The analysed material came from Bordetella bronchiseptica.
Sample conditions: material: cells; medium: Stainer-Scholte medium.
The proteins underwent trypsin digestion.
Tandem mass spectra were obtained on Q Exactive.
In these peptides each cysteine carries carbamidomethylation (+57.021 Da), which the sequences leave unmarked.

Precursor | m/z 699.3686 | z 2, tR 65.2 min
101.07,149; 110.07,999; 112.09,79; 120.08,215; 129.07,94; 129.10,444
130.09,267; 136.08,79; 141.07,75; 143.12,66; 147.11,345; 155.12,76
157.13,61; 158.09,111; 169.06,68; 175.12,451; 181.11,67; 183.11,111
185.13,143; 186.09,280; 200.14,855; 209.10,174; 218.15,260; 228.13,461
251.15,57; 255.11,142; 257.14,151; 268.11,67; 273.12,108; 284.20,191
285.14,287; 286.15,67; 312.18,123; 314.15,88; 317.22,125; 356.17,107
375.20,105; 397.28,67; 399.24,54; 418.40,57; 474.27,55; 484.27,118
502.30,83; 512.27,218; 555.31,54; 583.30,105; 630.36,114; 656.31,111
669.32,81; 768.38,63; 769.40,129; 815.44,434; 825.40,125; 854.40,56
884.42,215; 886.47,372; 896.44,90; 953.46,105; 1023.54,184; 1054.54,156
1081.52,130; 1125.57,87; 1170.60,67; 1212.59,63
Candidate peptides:
1. NIFHAGGAGAGQVAK (99%)
Modified residues: none | Calculated mass: 1396.7211 Da | Precursor mass error: +1.1 ppm | Matched intensity: 68% | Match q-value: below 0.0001 | Protein: 3-hydroxyisobutyrate dehydrogenase (mmsB, A0ABR4RIJ0) | Position in protein: 156-170 | Order not fixed by the main ion series: N1-I2, G6-A8
Explained peaks: 147.11 (y1), 218.15 (y2), 317.22 (y3), 502.30 (y5), 630.36 (y7), 815.44 (y10), 886.47 (y11), 1023.54 (y12), 1170.60 (y13), 228.13 (b2), 375.20 (b3), 512.27 (b4), 583.30 (b5), 768.38 (b8), 825.40 (b9), 896.44 (b10), 953.46 (b11), 1081.52 (b12), 129.10 (y1-H2O), 130.09 (y1-NH3), 200.14 (a2), 484.27 (a4), 555.31 (a5), 129.07 (internal AG), 181.11 (internal HA-CO), 209.10 (internal HA), 257.14 (internal FH-CO), 285.14 (internal FH), 314.15 (internal GAGQ), 356.17 (internal FHA), 101.07 (imm. Q), 110.07 (imm. H), 120.08 (imm. F)
Likely interfering peptide: ANSAGLDLTNEHR, 2+, precursor 699.34. Ions: 175.12 (y1), 186.09 (b2), 273.12 (b3), 312.18 (y2), 656.31 (y5), 769.40 (y6), 884.42 (y7), 1054.54 (y9), 1125.57 (y10)